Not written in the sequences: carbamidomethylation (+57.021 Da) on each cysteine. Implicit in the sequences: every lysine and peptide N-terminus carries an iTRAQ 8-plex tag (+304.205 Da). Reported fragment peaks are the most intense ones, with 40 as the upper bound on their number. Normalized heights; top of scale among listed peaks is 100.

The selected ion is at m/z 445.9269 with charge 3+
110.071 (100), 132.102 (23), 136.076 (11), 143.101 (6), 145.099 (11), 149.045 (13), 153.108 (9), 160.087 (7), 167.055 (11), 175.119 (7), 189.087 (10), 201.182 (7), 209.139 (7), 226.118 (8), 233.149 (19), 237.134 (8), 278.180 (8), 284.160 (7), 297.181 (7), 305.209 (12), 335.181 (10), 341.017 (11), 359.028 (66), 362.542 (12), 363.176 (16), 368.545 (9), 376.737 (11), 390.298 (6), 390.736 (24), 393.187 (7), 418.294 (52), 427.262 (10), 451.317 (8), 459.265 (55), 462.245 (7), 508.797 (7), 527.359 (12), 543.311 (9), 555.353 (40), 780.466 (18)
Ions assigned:
* 132.102 = y1
* 233.149 = y2
* 418.294 = b1
* 555.353 = b2
* 278.180 = b2^2
* 780.466 = b4
* 390.736 = b4^2
* 459.265 = b5^2
* 508.797 = b6^2
* 543.311 = b7-H2O^2
* 390.298 = a1
* 527.359 = a2
* 189.087 = internal-ST
* 209.139 = internal-HV-CO
* 226.118 = internal-PQ
* 237.134 = internal-HV
* 363.176 = internal-HPQ
* 462.245 = internal-PQHV
* 110.071 = H immonium
* 305.209 = tag ion
Leading candidate: LHPQHVSTL
Confidence: 99%
Elemental formula: C53[13C]7H98N17[15N]O16 | Calculated monoisotopic mass: 1334.7613 Da | Mass error: -1.8 ppm | Explained intensity: 65% | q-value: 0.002 | Observed mass: 1334.759 Da | Termini: one end was not made by the enzyme

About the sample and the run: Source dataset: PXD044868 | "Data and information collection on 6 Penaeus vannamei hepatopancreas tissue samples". The biological material was derived from Penaeus vannamei. Experimental condition: material: hepatopancreas; treatment: white spot syndrome virus infection; time: 12 h post infection. Proteolysis was carried out with trypsin. The peptides were measured on Q Exactive HF.